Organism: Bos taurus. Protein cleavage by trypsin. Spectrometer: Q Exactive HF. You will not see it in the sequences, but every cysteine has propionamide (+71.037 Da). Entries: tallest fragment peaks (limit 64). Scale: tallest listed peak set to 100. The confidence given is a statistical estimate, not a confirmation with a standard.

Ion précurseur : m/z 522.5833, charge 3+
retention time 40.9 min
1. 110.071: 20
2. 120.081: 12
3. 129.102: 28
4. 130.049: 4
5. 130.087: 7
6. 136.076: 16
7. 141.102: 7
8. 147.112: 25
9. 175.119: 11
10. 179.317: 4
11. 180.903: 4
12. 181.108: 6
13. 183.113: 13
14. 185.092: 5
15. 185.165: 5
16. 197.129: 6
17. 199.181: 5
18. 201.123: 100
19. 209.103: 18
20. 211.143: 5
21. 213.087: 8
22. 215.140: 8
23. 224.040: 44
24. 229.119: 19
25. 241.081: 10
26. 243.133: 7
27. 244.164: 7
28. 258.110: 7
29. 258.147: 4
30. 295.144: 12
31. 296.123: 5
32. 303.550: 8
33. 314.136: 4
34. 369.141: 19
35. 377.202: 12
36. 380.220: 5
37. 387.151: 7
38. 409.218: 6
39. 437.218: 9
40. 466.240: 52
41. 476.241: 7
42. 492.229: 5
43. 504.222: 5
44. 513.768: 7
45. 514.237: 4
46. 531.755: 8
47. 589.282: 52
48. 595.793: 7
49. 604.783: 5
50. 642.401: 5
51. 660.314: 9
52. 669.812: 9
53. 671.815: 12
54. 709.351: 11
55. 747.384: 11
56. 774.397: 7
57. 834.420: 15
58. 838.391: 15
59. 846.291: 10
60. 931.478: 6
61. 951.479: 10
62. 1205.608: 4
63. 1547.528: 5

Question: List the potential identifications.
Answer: DLEEQIETEM(ox)GKK (0.99)

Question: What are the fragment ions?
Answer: y1 147.112; y6 709.351; y7 838.391; y8 951.479; y8(2+) 476.241; y10(2+) 604.783; b2 229.119; y1-H2O 129.102; y1-NH3 130.087; y7-CH4SO 774.397; y9-NH3(2+) 531.755; y10-H2O(2+) 595.793; y11-H2O(2+) 660.314; a2 201.123; internal EEQ-H2O 369.141; internal EEQ 387.151